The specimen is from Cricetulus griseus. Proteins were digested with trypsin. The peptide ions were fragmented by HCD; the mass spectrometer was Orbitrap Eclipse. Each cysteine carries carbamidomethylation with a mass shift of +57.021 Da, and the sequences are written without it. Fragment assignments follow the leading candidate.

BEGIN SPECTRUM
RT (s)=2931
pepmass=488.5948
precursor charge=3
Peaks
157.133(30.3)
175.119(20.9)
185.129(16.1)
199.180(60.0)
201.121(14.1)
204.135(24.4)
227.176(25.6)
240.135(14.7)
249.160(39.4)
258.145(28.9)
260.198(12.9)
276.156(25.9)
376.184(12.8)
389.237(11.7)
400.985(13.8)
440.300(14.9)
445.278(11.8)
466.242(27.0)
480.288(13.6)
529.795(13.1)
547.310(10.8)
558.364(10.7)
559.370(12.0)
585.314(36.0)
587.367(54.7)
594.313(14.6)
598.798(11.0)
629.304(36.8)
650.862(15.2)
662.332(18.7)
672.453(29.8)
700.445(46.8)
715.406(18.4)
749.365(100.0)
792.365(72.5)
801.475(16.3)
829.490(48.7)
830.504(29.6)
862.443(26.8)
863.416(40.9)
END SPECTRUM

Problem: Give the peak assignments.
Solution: 204.135 = y2, 249.160 = a2, 445.278 = y4, 529.795 = y9^2, 558.364 = y5, 585.314 = y10-H2O^2, 594.313 = y10^2, 650.862 = y11^2

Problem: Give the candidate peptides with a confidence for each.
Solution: YLEEKNEILQGK (prob. 0.99)

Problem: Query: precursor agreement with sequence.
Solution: Expected m/z 488.5962; deviation -2.9 ppm.